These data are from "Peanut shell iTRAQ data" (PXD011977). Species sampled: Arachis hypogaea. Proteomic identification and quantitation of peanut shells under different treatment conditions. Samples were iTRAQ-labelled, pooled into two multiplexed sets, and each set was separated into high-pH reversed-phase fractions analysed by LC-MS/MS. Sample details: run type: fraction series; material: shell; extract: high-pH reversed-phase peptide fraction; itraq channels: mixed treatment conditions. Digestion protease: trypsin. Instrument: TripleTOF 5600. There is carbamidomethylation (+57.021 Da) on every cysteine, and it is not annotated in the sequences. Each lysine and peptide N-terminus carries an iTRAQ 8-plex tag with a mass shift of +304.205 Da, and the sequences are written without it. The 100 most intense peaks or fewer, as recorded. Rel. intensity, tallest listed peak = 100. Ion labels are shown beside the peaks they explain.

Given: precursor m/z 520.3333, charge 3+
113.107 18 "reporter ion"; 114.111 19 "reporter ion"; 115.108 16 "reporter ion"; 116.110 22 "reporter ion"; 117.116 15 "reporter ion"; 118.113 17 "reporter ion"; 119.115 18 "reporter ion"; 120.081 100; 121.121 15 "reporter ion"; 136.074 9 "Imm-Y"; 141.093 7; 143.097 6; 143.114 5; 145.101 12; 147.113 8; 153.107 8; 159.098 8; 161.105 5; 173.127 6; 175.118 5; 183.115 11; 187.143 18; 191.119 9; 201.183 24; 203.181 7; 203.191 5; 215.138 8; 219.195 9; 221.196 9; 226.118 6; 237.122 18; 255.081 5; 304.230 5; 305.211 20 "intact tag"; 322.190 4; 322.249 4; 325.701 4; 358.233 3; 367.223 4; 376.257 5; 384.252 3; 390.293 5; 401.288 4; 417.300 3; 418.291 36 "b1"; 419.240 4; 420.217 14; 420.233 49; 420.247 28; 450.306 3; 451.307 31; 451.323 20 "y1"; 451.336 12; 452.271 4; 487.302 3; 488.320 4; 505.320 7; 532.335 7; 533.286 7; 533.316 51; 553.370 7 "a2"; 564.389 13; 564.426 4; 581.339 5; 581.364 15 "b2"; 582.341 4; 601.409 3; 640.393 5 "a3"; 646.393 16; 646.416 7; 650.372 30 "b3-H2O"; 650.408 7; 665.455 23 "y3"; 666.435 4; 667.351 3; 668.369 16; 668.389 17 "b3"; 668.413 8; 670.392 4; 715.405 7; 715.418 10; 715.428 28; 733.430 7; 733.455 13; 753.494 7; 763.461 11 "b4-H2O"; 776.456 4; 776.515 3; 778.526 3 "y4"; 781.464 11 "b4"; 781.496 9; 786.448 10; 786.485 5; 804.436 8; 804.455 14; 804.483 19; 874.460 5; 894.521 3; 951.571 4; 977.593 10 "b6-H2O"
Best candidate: LYSLLTIK, probability 98%
Modified residues: only the fixed ones; Theoretical neutral mass: 1557.9955 Da; Precursor mass error: -11.2 ppm; Matched intensity: 30%; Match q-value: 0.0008; Observed mass: 1557.978 Da